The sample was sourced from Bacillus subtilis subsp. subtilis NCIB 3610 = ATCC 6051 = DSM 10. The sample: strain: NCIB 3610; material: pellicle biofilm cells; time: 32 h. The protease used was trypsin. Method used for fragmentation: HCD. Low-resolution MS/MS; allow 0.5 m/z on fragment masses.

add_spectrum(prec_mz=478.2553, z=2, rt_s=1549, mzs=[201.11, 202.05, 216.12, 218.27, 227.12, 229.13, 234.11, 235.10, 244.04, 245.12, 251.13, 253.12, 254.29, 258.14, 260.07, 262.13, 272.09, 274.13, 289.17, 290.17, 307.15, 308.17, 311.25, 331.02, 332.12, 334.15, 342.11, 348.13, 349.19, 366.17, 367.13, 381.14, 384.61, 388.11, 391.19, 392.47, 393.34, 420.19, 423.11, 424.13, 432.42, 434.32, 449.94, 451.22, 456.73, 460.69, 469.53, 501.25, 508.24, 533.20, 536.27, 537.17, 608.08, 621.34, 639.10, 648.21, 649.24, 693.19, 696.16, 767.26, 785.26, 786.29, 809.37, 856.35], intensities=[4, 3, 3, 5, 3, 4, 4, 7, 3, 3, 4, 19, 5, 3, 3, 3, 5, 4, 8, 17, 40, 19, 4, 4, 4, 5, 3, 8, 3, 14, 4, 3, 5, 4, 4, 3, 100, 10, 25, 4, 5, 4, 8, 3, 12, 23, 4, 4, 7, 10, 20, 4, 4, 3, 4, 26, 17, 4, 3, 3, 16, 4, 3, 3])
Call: GLHDIIC(+57.02)K (99%)
Monoisotopic mass: 954.4957 Da; Precursor mass error: +0.4 ppm; Share of listed intensity explained: 50%; Bonds covered: 6 of 7; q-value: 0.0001; Protein match: Uncharacterized protein YxaI (yxaI, P42108); Location: 138-145; Stretches of unproven order: G1-L2
Peaks accounted for:
290.17	b3-H2O
307.15	y2
393.34	y6++
420.19	y3
423.11	b4
424.13	b4 M+1
533.20	y4
536.27	b5
537.17	b5 M+1
648.21	y5
767.26	y6-H2O
785.26	y6
786.29	y6 M+1
809.37	b7